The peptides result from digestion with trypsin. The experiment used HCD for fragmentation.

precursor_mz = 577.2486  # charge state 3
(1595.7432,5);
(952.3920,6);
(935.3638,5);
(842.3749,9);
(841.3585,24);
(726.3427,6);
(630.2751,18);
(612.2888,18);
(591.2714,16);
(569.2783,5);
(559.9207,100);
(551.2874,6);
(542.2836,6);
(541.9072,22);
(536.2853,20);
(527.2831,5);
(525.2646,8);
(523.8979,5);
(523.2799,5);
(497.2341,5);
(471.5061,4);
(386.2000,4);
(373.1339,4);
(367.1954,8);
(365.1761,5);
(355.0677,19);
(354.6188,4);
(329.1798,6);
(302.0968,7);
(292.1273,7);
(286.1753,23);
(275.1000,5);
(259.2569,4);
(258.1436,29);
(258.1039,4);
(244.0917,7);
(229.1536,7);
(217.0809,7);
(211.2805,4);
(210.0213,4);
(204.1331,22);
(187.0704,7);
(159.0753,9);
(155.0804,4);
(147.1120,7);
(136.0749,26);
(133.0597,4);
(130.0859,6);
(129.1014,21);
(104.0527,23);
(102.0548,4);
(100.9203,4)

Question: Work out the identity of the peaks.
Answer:
* 147.1120 = y1 +K
* 204.1331 = y2 +G
* 367.1954 = y3 +Y
* 525.2646 = y5 +GT
* 612.2888 = y6 +S
* 726.3427 = y7 +N
* 841.3585 = y8 +D
* 159.0753 = b2 +TG
* 258.1436 = b3 +V
* 329.1798 = b4 +A
* 386.2000 = b5 +G
* 630.2751 = b7 +ED
* 129.1014 = y1-H2O
* 130.0859 = y1-NH3
* 952.3920 = y9-NH3
* 497.2341 = b6-H2O
* 302.0968 = internal GED
* 373.1339 = internal AGED
* 102.0548 = E immonium
* 104.0527 = M immonium
* 136.0749 = Y immonium

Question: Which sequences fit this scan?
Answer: TGVAGEDMQDNSGTYGK (0.99)

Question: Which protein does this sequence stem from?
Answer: Protein kinase C delta type (PRKCD, Q05655), residues 320 to 336.